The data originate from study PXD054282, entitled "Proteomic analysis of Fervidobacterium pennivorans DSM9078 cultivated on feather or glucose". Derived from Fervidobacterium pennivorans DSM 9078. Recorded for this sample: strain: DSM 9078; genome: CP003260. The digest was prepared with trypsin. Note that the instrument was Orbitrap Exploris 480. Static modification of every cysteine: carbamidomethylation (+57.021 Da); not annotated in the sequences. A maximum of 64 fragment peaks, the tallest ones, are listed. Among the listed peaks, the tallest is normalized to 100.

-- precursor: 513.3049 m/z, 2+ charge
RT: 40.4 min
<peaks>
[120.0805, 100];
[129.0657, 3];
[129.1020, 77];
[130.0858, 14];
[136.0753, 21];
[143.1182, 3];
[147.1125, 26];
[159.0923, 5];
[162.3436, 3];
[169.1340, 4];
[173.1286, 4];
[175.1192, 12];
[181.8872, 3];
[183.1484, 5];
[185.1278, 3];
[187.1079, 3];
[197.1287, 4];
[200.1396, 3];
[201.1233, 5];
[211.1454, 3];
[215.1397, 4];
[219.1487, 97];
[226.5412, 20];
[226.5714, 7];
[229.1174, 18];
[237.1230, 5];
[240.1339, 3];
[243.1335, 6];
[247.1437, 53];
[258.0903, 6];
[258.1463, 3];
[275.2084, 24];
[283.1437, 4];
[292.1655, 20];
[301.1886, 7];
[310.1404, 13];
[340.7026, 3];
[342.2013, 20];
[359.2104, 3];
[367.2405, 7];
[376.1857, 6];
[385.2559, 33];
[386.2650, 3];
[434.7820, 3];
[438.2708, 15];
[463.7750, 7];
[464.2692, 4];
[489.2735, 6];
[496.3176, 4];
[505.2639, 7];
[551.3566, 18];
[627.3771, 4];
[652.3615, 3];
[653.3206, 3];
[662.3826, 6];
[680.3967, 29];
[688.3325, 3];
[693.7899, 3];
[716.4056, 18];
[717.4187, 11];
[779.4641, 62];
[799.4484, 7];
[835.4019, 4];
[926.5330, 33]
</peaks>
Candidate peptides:
#1 VFVELYKK (prob. 0.99)
Formula: C51H80N10O12
Calculated mass: 1024.5957 Da
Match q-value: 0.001
Protein's organism: Fervidobacterium pennivorans
Order not fixed by the main ion series: none
Peak assignments:
<peaks>
[120.0805, 100] [F immonium];
[129.0657, 3] [n/a];
[129.1020, 77] [y1-H2O];
[130.0858, 14] [y1-NH3];
[136.0753, 21] [Y immonium];
[143.1182, 3] [n/a];
[147.1125, 26] [y1];
[159.0923, 5] [n/a];
[162.3436, 3] [n/a];
[169.1340, 4] [n/a];
[173.1286, 4] [n/a];
[175.1192, 12] [n/a];
[181.8872, 3] [n/a];
[183.1484, 5] [n/a];
[185.1278, 3] [n/a];
[187.1079, 3] [n/a];
[197.1287, 4] [n/a];
[200.1396, 3] [n/a];
[201.1233, 5] [int(VE-CO)];
[211.1454, 3] [n/a];
[215.1397, 4] [int(EL-CO)];
[219.1487, 97] [a2];
[226.5412, 20] [n/a];
[226.5714, 7] [n/a];
[229.1174, 18] [int(VE)];
[237.1230, 5] [n/a];
[240.1339, 3] [n/a];
[243.1335, 6] [int(EL)];
[247.1437, 53] [b2];
[258.0903, 6] [n/a];
[258.1463, 3] [n/a];
[275.2084, 24] [y2];
[283.1437, 4] [n/a];
[292.1655, 20] [int(YK)];
[301.1886, 7] [n/a];
[310.1404, 13] [n/a];
[340.7026, 3] [y5(2+)];
[342.2013, 20] [int(VEL)];
[359.2104, 3] [n/a];
[367.2405, 7] [n/a];
[376.1857, 6] [int(FVE)];
[385.2559, 33] [n/a];
[386.2650, 3] [n/a];
[434.7820, 3] [n/a];
[438.2708, 15] [y3];
[463.7750, 7] [y7(2+)];
[464.2692, 4] [n/a];
[489.2735, 6] [int(FVEL)];
[496.3176, 4] [n/a];
[505.2639, 7] [int(VELY)];
[551.3566, 18] [y4];
[627.3771, 4] [n/a];
[652.3615, 3] [n/a];
[653.3206, 3] [n/a];
[662.3826, 6] [y5-H2O];
[680.3967, 29] [y5];
[688.3325, 3] [n/a];
[693.7899, 3] [n/a];
[716.4056, 18] [n/a];
[717.4187, 11] [n/a];
[779.4641, 62] [y6];
[799.4484, 7] [n/a];
[835.4019, 4] [n/a];
[926.5330, 33] [y7]
</peaks>